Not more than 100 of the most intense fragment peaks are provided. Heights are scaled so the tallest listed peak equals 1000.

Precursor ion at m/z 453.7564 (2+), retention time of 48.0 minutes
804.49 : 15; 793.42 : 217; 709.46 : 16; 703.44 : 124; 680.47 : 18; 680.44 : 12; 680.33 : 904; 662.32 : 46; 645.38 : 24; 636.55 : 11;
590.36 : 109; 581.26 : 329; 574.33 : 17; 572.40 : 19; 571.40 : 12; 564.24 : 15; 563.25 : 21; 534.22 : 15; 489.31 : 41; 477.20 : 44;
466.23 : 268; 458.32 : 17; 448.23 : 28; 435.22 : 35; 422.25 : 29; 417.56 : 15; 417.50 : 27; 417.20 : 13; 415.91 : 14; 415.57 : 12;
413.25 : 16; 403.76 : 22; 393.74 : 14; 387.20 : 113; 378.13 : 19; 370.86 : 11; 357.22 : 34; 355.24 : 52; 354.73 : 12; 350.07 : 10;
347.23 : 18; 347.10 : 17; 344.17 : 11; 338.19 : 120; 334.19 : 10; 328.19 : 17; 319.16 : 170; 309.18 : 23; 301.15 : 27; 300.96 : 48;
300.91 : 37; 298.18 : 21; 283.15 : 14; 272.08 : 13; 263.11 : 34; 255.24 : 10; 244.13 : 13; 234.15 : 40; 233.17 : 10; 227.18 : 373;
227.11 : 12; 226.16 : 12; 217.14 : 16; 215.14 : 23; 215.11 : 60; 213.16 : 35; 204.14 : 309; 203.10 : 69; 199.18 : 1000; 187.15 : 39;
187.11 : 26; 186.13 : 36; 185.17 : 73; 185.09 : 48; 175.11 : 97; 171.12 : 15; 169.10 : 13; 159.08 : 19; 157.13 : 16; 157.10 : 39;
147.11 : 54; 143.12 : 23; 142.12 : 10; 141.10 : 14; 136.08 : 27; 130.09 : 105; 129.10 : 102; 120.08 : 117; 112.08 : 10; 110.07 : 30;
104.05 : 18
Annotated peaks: [(147.11, "y1"), (204.14, "y2"), (319.16, "y3"), (466.23, "y4"), (581.26, "y5"), (680.33, "y6"), (793.42, "y7"), (227.18, "b2"), (129.10, "y1-18"), (130.09, "y1-17"), (186.13, "y2-18"), (187.11, "y2-17"), (301.15, "y3-18"), (448.23, "y4-18"), (563.25, "y5-18"), (564.24, "y5-17"), (662.32, "y6-18"), (199.18, "a2"), (185.17, "internal LV-28"), (213.16, "internal LV"), (215.11, "internal VD"), (263.11, "internal DF"), (328.19, "internal LVD"), (378.13, "internal DFD"), (477.20, "internal VDFD"), (120.08, "imm(F)")]
Peptide call: LLVDFDGK
Reliability: confident
Modifications: none; Elemental formula: C42H67N9O13; Monoisotopic mass: 905.4858 Da; Error: +13.7 ppm; Matched intensity: 71%; Bond coverage: 7 of 7; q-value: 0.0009; Order not fixed by the main ion series: none

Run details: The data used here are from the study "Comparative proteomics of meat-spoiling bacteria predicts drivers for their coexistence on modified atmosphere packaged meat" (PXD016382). Recorded for this sample: material: bacterial cells; medium: meat simulation medium; time: exponential growth phase. Digestion of the proteins employed trypsin. The spectra come from Q Exactive HF-X, and fragmentation was by HCD.